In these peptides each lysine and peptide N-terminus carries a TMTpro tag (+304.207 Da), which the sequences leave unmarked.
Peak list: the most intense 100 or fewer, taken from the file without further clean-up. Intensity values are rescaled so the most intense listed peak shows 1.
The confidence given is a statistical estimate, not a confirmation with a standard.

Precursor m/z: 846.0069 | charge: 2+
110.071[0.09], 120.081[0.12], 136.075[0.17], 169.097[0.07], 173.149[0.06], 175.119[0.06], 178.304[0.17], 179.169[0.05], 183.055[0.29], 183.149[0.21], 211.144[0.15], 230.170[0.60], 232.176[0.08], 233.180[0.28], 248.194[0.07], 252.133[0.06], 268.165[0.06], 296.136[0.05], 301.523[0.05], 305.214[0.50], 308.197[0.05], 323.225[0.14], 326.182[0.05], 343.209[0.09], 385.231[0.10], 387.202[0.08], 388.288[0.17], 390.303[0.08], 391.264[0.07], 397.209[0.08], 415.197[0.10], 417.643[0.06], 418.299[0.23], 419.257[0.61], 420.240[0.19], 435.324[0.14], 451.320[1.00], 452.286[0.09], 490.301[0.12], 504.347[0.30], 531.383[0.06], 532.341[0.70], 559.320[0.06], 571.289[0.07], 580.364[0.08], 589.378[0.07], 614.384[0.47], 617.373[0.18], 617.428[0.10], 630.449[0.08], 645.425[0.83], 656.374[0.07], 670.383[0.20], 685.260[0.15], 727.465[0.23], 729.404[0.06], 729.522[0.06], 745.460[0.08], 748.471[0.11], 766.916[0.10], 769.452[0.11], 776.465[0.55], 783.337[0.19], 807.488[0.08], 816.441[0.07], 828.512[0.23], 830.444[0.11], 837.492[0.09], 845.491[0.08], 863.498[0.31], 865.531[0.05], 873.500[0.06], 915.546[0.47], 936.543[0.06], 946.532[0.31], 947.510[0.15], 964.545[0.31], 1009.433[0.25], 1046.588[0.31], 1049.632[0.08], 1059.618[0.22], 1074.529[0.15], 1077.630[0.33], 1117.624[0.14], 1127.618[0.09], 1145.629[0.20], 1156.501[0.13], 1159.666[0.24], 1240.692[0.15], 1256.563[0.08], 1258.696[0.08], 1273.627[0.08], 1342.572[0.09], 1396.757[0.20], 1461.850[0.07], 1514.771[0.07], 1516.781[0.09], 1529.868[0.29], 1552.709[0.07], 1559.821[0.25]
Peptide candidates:
1. NLLMSTLYK	very high
Calculated monoisotopic mass: 1689.9985 Da | Mass error: +0.5 ppm | Explained intensity: 50% | Backbone bonds with an ion: 8 of 8 | Source protein: Inner nuclear membrane protein Man1 (Lemd3, Q9WU40) | Position in protein: 535-543 | Residues the ladder does not order: none
Fragment matches: 451.320 = y1; 614.384 = y2; 727.465 = y3; 828.512 = y4; 915.546 = y5; 1046.588 = y6; 1159.666 = y7; 419.257 = b1; 532.341 = b2; 645.425 = b3; 776.465 = b4; 863.498 = b5; 964.545 = b6; 1077.630 = b7; 1240.692 = b8; 946.532 = b6-H2O; 947.510 = b6-NH3; 1059.618 = b7-H2O; 391.264 = a1; 504.347 = a2; 617.428 = a3; 748.471 = a4; 1049.632 = a7; 837.492 = parent-NH3(2+); 136.075 = immonium Y; 305.214 = intact tag

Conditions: Sample species: Mus musculus. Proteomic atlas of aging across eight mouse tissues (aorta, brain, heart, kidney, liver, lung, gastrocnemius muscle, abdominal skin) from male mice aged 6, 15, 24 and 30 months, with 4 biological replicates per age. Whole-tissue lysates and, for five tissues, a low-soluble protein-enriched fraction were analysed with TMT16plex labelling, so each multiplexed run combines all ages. Experimental condition: strain: C57BL/6J; genotype: wild type; mixed in run: ages 6, 15, 24 and 30 months. The protease used was trypsin. Data were collected on Orbitrap Fusion Lumos.